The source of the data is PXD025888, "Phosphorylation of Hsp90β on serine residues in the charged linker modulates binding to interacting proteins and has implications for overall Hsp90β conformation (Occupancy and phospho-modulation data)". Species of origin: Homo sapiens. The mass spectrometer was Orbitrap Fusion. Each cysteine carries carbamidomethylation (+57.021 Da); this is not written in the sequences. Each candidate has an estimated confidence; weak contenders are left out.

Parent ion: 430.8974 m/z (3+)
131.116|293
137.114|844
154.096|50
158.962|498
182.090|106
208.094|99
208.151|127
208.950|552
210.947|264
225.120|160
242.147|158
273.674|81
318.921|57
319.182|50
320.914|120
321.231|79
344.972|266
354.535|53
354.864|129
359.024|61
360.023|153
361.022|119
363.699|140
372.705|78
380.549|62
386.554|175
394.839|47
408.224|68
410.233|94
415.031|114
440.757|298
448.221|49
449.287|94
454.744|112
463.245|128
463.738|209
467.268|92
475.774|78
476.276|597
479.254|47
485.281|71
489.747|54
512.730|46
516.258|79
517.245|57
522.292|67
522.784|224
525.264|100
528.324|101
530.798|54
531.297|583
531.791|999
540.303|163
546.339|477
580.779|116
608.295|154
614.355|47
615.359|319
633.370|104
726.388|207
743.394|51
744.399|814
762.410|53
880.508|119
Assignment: LQAK(+8)ES(ph)PQR(+10)K(+8)
Chance of being right: 0.99
Alternative assignments: none close
Molecular formula: C32[13C]18H90N9[15N]8O19P
Calculated mass: 1289.6703 Da
Error: +0.0 ppm
Protein: WD repeat-containing protein 43 (WDR43, Q15061)
Position in protein: 72-81
Ions assigned: 137.114 y1-H2O, 225.120 b2-NH3, 242.147 b2, 273.674 y4++, 321.231 y2, 372.705 b7-H3PO4++, 440.757 y7-H3PO4++, 449.287 b4, 476.276 y8-H3PO4++, 489.747 y7++, 516.258 y8-H2O++, 525.264 y8++, 528.324 y4-H2O, 540.303 y9-H3PO4++, 546.339 y4, 580.779 y9-NH3++, 615.359 y5-H3PO4, 744.399 b7-H3PO4, 880.508 y7-H3PO4